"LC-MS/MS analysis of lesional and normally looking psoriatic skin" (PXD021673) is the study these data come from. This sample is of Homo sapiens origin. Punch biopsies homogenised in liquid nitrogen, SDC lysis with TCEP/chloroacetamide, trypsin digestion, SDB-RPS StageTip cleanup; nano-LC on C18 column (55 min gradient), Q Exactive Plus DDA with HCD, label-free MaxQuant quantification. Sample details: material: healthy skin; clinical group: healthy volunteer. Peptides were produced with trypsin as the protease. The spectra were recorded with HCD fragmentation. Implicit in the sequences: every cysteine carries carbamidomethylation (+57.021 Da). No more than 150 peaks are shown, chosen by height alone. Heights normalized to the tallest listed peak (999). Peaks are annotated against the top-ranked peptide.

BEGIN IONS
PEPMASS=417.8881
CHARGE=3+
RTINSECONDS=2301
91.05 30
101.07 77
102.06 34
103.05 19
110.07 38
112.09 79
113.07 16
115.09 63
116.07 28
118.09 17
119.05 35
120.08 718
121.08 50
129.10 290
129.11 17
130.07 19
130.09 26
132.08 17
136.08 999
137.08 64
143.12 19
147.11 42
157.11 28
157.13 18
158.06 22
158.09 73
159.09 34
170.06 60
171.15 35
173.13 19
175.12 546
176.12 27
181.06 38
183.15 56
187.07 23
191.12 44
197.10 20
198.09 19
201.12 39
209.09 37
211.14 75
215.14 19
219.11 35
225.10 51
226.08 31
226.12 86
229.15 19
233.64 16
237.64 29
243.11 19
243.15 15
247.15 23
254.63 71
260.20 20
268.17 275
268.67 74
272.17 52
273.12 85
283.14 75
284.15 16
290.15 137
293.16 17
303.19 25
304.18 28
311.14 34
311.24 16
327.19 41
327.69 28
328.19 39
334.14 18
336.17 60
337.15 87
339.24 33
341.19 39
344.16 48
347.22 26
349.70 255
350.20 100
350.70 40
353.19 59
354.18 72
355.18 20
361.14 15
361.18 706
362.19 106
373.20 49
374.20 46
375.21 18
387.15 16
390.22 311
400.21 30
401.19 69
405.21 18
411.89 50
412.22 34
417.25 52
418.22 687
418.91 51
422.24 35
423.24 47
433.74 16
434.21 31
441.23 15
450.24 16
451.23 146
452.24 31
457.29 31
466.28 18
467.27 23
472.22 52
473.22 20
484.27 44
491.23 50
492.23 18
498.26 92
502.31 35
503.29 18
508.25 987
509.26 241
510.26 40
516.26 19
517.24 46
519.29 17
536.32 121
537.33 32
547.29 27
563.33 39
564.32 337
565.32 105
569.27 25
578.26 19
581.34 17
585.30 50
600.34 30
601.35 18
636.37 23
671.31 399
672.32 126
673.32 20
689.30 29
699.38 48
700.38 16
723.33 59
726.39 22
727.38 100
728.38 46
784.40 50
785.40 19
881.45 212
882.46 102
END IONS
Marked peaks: y1 +R (175.12), y2 +D (290.15), y3 +A (361.18), y4 +F (508.25), y4++ (254.63), y5 +Y (671.31), y6 +L (784.40), y7 +P (881.45), y7++ (441.23), b2 +QN (243.11), b5 +KPL (581.34), y1-H2O (157.11), y1-NH3 (158.09), y2-NH3 (273.12), y3-NH3 (344.16), y4-NH3 (491.23), b2-H2O (225.10), b2-NH3 (226.08), b3-H2O (353.19), b3-NH3 (354.18), b4-H2O (450.24), b4-NH3 (451.23), b4-NH3++ (226.12), b5-H2O (563.33), b5-NH3 (564.32), b6-H2O (726.39), b6-NH3 (727.38), a1 (101.07), precursor-H2O+++ (411.89), int. PL-CO (183.15), int. AD (187.07), int. FA-CO (191.12), int. PL (211.14), int. FA (219.11), int. NK (243.15), int. YF-CO (283.14), int. YF (311.14), int. FAD (334.14), int. KPL (339.24), int. KPLY (502.31), imm. R-NH3 (112.09), imm. F (120.08), imm. R (129.11), imm. Y (136.08), imm. F iso1 (121.08), imm. Y iso1 (137.08), y1 iso1 (176.12), int. YF-CO iso1 (284.15), b3-NH3 iso1 (355.18), y3 iso1 (362.19), precursor-H2O+++ iso1 (412.22), b4-NH3 iso1 (452.24), y4-NH3 iso1 (492.23), y4 iso1 (509.26), y4 iso2 (510.26), b5-NH3 iso1 (565.32), y5 iso1 (672.32), y5 iso2 (673.32), b6-NH3 iso1 (728.38), y6 iso1 (785.40), y7 iso1 (882.46)
First choice: QNKPLYFADR
Posterior probability: 0.99
Chemical formula: C57H86N16O16 | Calculated mass: 1250.6408 Da | Precursor error: +1.4 ppm | Intensity explained: 62% | Backbone bonds with an ion: 8 of 9 | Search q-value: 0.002 | From protein: Annexin A2 (ANXA2, P07355) | Protein's organism: Homo sapiens | Neutral mass: 1250.642 Da | Specificity: one end was not made by the enzyme | Order not shown by the fragments: Q1-N2